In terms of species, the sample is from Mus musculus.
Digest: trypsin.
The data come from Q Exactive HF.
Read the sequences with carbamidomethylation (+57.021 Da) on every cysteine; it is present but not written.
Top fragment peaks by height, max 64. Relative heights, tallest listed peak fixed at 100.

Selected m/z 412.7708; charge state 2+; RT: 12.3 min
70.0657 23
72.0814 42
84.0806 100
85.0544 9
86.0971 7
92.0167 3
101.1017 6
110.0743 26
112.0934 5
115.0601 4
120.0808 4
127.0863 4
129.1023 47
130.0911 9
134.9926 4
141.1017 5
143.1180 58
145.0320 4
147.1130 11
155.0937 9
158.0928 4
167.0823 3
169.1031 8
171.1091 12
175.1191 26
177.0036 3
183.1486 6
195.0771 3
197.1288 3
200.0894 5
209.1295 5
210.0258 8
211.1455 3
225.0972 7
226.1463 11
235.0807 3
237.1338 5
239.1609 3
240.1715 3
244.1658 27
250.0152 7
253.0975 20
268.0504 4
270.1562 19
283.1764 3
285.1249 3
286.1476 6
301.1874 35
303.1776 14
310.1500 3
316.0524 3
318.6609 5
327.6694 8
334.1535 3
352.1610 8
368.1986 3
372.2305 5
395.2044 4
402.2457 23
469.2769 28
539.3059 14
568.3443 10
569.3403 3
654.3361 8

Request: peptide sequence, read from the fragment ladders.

Precursor at m/z 412.7708 and 2+, hence neutral mass 823.527 Da.

The y series goes from the C-terminus, and its starting value is water plus a proton (19.018):
y1 147.1130: +128.0952 = K
y2 244.1658: +97.0528 = P
y3 301.1874: +57.0216 = G
y5 469.2769: +168.0895 = possibly A + P
y6 568.3443: +99.0674 = V
Remaining mass between the last y ion and MH+: 256.19 = tentatively K + K

So far the sequence reads <gap 256.19>V<gap 168.0895>GPK, with masses in place of the unread parts.

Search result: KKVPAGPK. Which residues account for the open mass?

KK accounts for the 256.19 gap (calc. 256.190).
PA accounts for the 168.0895 gap (calc. 168.090).
Its calculated mass is 823.528 Da, and the precursor gives 823.527.

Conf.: near certain
Peak annotations: immonium P 70.0657; immonium V 72.0814; immonium K-NH3 84.0806; y1-H2O 129.1023; y1 147.1130; b2-NH3 240.1715; y2 244.1658; y3-H2O 283.1764; y3 301.1874; y5 469.2769; y6 568.3443